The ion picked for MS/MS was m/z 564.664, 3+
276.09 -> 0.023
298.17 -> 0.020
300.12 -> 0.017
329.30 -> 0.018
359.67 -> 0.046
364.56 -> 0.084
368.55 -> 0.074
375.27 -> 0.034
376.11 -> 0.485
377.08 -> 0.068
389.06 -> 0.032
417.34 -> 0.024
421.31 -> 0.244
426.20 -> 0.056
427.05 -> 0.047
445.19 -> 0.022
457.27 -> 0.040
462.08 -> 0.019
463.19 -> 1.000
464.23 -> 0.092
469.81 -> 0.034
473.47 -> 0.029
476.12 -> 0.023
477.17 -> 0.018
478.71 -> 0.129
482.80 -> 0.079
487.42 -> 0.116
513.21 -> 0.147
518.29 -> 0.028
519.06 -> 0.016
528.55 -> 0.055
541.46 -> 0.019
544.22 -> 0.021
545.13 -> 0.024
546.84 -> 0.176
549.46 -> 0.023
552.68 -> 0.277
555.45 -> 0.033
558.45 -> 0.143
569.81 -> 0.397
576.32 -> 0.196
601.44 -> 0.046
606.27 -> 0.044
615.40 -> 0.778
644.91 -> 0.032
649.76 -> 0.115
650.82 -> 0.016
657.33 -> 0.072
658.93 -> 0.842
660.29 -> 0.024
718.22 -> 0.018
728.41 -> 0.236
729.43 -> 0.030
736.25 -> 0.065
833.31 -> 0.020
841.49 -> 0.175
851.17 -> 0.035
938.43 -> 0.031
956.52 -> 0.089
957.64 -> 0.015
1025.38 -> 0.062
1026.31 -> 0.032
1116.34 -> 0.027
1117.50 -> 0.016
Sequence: [+229.1629]-VQSLALDC[+57.0215]LSK[+229.1629]
Confidence: 99%
PTMs: a TMT 6/10/11-plex tag on the N-terminus, carbamidomethylation on C8 and a TMT 6/10/11-plex tag on K11
Formula: C68[13C]8H132N16[15N]2O22S
Theoretical neutral mass: 1690.9693 Da
Share of listed intensity explained: 69%
Cleavages seen: 9 of 10
Protein: ADP-ribosylation factor guanine nucleotide-exchange factor SEC7 (SEC7, P11075)
Residues: 291-301
Protein's organism: Saccharomyces cerevisiae
Identified fragments:
463.19  y2
658.93  b10^2
615.40  b9^2
376.11  y1
421.31  b6^2
728.41  b5
576.32  y3
841.49  b6
478.71  b7^2
649.76  b10-H2O^2
464.23  y2+i
956.52  b7
364.56  b5^2
482.80  y6^2
657.33  b4
377.08  y1+i
426.20  y5^2
606.27  b9-H2O^2
457.27  b2
469.81  b7-H2O^2
729.43  b5+i
518.29  y7^2
445.19  y2-H2O
544.22  b3
957.64  b7+i

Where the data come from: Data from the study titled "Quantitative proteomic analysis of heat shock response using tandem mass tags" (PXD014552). Species: Saccharomyces cerevisiae. Sample details: run type: fraction series; method: TMT 2-plex, multinotch SPS-MS3, Orbitrap Fusion; fraction: fraction 3. MS2 resolution: low (0.5 m/z tolerance).